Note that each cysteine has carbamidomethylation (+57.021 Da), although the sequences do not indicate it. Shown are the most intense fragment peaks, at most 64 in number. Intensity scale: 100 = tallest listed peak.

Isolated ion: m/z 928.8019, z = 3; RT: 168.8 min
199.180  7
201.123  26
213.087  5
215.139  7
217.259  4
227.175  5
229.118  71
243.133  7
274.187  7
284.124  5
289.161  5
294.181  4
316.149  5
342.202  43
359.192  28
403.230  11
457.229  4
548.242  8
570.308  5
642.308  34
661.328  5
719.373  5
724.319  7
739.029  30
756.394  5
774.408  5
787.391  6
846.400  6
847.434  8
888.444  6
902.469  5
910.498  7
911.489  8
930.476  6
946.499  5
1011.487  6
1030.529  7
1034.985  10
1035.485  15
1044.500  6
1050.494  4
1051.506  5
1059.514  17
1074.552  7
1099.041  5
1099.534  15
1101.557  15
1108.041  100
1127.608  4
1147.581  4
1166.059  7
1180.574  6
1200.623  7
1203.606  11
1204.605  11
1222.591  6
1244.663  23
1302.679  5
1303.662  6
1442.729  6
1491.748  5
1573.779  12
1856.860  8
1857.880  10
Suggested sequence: VEILDPPSGAAAGDRITFQGFPGEPDK
Estimated confidence: high, 90%
PTMs: none; Chemical formula: C124H190N32O41; Theoretical neutral mass: 2783.3766 Da; Mass error: +2.6 ppm; Matched intensity: 54%; Bonds covered: 8 of 26; Source protein: Aminoacyl tRNA synthase complex-interacting multifunctional protein 1a (aimp1a, Q0P3U2); Position in protein: 239-265; Protein's organism: Danio rerio; Neutral mass: 2783.384 Da; Order taken from the database: V1-E2, L4-D5, P7-D14, R15-Q19, G20-F21, P22-E24, P25-K27
Peak labels:
199.18	IL-CO internal
201.12	a2
213.09	DP internal
215.14	IT internal
227.18	IL internal
229.12	b2
243.13	EI internal
284.12	PGE internal
342.20	b3
359.19	y3
570.31	b5
642.31	y6
846.40	y8
1059.51	y21++
1099.04	y22-H2O++
1099.53	y22-NH3++
1108.04	y22++
1204.61	b24-H2O++
1491.75	y13

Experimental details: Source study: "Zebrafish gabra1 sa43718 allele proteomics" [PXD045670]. The sample was obtained from Danio rerio. TCA precipitation, PreOmics iST tryptic digestion, C18 nanoLC (180 min gradient), Q Exactive Plus DDA top10 positive mode, label-free spectral counts. Recorded for this sample: material: whole brain homogenate. Proteins were cut into peptides with trypsin.